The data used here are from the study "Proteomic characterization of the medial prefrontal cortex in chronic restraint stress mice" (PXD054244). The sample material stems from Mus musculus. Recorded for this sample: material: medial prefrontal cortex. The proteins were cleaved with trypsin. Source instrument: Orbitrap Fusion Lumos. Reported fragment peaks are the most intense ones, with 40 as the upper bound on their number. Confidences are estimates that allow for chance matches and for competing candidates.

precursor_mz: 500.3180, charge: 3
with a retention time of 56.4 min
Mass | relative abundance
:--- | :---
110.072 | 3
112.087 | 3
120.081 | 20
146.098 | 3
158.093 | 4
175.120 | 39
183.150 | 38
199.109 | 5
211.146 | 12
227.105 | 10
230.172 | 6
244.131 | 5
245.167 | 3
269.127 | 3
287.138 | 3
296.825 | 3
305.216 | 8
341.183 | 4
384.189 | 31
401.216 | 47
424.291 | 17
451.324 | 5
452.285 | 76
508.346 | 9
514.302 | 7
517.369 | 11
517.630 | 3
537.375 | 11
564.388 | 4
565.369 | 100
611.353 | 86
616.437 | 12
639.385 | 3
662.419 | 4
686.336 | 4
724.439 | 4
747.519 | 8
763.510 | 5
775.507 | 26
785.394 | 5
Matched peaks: y1 175.120, y3 401.216, y4 514.302, y5 611.353, y6 724.439, b1 452.285, b2 565.369, b3 662.419, b4 775.507, y1-NH3 158.093, y2-NH3 287.138, y3-NH3 384.189, a1 424.291, a2 537.375, int. IP-CO 183.150, int. PE-CO 199.109, int. IP 211.146, int. PE 227.105, imm(R-NH3) 112.087, imm(F) 120.081, whole tag 305.216
Putative peptide: [TMTpro]-FIPLIPIPER (confidence 99%)
Formula: C67[13C]7H120N14[15N]2O16
Precursor error: +5.2 ppm
Cleavages seen: 8 of 9
Protein match: Contactin-1 (Cntn1, P12960)
Location: 226-235
Measured neutral mass: 1497.932 Da
Order taken from the database: P8-E9